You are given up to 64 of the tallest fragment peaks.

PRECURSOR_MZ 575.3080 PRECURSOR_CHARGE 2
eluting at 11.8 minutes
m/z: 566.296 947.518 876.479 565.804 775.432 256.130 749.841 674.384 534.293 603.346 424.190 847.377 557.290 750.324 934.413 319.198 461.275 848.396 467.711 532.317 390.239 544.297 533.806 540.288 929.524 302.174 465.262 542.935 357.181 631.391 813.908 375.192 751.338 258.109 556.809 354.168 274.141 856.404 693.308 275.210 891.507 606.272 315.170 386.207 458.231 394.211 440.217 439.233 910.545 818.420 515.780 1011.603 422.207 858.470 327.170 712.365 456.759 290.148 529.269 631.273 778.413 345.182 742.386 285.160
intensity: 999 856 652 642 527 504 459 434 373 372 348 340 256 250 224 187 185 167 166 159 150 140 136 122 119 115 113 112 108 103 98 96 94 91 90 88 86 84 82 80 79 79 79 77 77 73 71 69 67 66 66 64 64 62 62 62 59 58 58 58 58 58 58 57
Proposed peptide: TTATTAAAAATKA
Reliability: 99%
Other possibilities: none found
Precursor error: -2.0 ppm; Intensity explained: 50%; Cleavages seen: 9 of 12; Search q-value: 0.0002; Protein: Uncharacterized protein (MXAN_2457, Q1D9J3); Location: 2-14; Observed mass: 1148.601 Da; Peptide ends: one end was not made by the enzyme
Fragment ions: 256.130 -> b3-H2O+ | 274.141 -> b3+ | 302.174 -> y7++ | 319.198 -> y3+ | 357.181 -> b4-H2O+ | 375.192 -> b4+ | 390.239 -> y4+ | 458.231 -> b5-H2O+ | 461.275 -> y5+ | 465.262 -> y11-H2O++ | 515.780 -> y12-H2O++ | 529.269 -> b6-H2O+ | 532.317 -> y6+ | 566.296 -> p-H2O++ | 603.346 -> y7+ | 674.384 -> y8+ | 742.386 -> b9-H2O+ | 775.432 -> y9+ | 858.470 -> y10-H2O+ | 876.479 -> y10+ | 947.518 -> y11+

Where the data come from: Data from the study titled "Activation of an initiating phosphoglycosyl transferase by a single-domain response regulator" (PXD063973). Derived from Myxococcus xanthus DK 1622. Experimental condition: strain: DK1622 background; material: cells. Protein digestion was performed with trypsin. How were the spectra acquired? On Orbitrap Exploris 480, using HCD.